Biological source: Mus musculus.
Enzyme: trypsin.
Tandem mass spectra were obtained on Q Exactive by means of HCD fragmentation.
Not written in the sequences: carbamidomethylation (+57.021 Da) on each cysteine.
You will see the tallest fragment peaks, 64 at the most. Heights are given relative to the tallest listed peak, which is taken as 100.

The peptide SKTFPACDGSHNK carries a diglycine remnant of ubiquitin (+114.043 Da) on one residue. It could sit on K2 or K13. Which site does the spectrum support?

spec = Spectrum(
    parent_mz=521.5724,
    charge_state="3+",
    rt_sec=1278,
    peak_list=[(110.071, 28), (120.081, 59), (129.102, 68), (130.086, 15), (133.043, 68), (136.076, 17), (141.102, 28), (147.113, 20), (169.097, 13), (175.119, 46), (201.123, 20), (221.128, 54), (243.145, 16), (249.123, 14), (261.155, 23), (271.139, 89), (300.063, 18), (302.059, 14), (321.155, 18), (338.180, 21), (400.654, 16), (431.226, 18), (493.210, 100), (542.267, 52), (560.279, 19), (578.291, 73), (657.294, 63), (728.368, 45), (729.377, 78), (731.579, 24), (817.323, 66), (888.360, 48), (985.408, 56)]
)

Modification at K2 explains y9^2+ at 493.210, b4 at 578.291 and y7 at 817.323; modification at K13 does not. Modification site K2, peptide SK(+114.04)TFPACDGSHNK.

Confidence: secure
Assigned peaks:
- y1, 147.113
- y2, 261.155
- y5, 542.267
- y6, 657.294
- y7, 817.323
- y8, 888.360
- y9, 985.408
- y9^2+, 493.210
- b3, 431.226
- b4, 578.291
- b5^2+, 338.180
- y1-H2O, 129.102
- y1-NH3, 130.086
- y2-H2O, 243.145
- y7-NH3^2+, 400.654
- b4-H2O, 560.279
- b6-H2O, 728.368
- PA-CO internal, 141.102
- PA internal, 169.097
- TF-CO internal, 221.128
- TF internal, 249.123
- immonium H, 110.071
- immonium F, 120.081
- immonium C(cam), 133.043